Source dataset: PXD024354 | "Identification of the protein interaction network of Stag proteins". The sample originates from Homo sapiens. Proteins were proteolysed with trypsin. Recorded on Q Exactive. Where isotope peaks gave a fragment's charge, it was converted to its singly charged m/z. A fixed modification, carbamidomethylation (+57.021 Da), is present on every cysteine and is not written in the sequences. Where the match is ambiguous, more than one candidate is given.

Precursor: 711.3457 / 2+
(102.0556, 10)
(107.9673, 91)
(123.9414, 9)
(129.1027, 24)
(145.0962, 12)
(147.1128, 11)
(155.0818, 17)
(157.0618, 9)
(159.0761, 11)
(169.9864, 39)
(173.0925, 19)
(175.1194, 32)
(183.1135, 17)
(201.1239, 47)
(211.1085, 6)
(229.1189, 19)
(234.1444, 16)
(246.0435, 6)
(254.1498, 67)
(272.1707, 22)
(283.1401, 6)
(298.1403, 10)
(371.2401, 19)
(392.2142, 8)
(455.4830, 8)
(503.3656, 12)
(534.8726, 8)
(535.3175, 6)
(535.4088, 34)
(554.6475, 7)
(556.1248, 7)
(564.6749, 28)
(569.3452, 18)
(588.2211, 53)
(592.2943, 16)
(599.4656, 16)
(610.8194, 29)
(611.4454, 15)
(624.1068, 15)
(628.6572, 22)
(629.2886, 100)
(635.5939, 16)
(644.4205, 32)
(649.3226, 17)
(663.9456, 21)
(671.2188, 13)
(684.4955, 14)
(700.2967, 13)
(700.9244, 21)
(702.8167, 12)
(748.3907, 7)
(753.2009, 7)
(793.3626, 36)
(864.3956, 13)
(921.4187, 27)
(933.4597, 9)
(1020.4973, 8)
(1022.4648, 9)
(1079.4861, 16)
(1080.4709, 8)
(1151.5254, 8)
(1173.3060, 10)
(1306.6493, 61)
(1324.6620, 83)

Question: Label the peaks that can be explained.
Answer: 129.10 (y(1)-H2O) | 145.10 (a(2)) | 147.11 (y(1)) | 155.08 (b(2)-H2O) | 173.09 (b(2)) | 234.14 (y(2)) | 254.15 (b(3)-H2O) | 592.29 (y(6)) | 649.32 (y(7)) | 793.36 (y(9)) | 864.40 (y(10)) | 921.42 (y(11)) | 1022.46 (y(12)) | 1079.49 (y(13))

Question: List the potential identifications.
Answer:
1. ATVAGTGAGSGPSSSSK: 0.99

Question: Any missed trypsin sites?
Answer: Zero.

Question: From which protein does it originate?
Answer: BAH and coiled-coil domain-containing protein 1 (BAHCC1, Q9P281), residues 2426 to 2442.